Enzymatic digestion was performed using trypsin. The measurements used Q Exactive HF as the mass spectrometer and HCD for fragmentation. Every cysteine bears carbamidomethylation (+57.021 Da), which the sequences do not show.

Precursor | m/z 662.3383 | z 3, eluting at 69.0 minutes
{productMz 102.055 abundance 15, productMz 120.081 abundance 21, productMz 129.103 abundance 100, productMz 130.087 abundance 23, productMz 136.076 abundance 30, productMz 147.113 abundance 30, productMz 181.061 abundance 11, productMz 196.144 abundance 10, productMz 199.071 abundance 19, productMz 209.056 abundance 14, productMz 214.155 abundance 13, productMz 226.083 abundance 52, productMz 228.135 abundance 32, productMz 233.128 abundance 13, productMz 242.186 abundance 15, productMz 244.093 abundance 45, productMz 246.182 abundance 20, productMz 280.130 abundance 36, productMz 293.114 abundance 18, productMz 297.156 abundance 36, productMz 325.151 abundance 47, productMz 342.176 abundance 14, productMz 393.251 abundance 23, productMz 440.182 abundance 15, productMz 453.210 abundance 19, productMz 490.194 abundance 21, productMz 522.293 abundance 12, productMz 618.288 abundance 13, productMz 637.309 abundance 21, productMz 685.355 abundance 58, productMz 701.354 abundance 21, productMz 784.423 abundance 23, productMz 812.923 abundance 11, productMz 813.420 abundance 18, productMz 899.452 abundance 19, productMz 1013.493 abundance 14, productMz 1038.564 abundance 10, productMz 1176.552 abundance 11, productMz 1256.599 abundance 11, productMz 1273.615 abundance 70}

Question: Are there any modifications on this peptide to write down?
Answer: None to report.

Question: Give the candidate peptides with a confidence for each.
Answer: ENVQIKPYNDVYEFVK [secure]

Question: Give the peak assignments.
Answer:
102.055 → a1
120.081 → imm F
129.103 → y1-H2O
130.087 → y1-NH3
136.076 → imm Y
147.113 → y1
226.083 → b2-H2O
228.135 → int(VQ)
242.186 → int(IK)
244.093 → b2
246.182 → y2
293.114 → int(YE)
325.151 → b3-H2O
342.176 → int(NVQ)
393.251 → y3
440.182 → int(YEF)
453.210 → b4-H2O
490.194 → int(PYND)
522.293 → y4
637.309 → y10++
685.355 → y5
701.354 → y11++
784.423 → y6
812.923 → y13-H2O++
813.420 → y13-NH3++
899.452 → y7
1013.493 → y8
1176.552 → y9
1256.599 → y10-NH3
1273.615 → y10